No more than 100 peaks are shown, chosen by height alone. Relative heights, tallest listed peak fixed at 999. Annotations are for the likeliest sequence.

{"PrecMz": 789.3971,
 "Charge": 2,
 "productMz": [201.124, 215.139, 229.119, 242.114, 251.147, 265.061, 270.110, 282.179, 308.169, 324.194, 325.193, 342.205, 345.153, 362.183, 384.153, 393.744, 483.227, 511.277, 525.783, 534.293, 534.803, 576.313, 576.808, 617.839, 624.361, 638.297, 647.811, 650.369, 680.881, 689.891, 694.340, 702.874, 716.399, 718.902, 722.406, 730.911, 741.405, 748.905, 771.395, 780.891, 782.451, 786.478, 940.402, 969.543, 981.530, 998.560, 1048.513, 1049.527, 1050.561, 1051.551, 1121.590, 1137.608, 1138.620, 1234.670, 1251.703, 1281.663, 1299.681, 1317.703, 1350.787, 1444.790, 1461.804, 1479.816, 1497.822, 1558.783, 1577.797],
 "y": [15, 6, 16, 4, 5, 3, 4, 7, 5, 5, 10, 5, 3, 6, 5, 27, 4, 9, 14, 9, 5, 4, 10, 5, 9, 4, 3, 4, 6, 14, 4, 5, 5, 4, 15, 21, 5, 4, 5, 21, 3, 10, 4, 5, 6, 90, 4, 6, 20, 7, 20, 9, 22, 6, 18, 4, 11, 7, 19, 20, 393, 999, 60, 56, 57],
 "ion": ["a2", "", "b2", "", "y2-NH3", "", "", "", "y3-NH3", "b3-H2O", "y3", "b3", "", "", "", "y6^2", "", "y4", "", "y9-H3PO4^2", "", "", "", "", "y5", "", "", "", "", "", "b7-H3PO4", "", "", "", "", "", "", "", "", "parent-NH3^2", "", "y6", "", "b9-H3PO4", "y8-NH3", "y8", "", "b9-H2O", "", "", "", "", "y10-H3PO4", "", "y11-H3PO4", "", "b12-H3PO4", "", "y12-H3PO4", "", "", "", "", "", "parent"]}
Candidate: EVLAS[Phospho]PDR[Label:13C(6)]LWGSR[Label:13C(6)] - 0.90
Molecular formula: C53[13C]12H105N20O23P; Precursor mass error: -0.3 ppm; Intensity explained: 18%; Bond coverage: 7 of 12; From protein: 182 kDa tankyrase-1-binding protein (TNKS1BP1, Q9C0C2); Organism: Homo sapiens; Precursor neutral mass: 1576.780 Da; Order taken from the database: E1-V2, A4-S5, P6-D7, G11-R13

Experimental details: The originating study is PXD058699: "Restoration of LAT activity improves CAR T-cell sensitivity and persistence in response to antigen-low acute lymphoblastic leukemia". Taxonomy: Homo sapiens. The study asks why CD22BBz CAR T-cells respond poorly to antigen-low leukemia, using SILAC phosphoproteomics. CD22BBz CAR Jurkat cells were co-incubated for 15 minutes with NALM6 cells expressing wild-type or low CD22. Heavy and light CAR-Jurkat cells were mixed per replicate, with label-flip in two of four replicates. Digestion enzyme: trypsin. Mass spectrometer: Q Exactive HF-X. Peaks come from MaxQuant's processed lists, in which most multiply charged fragments are given as 1+.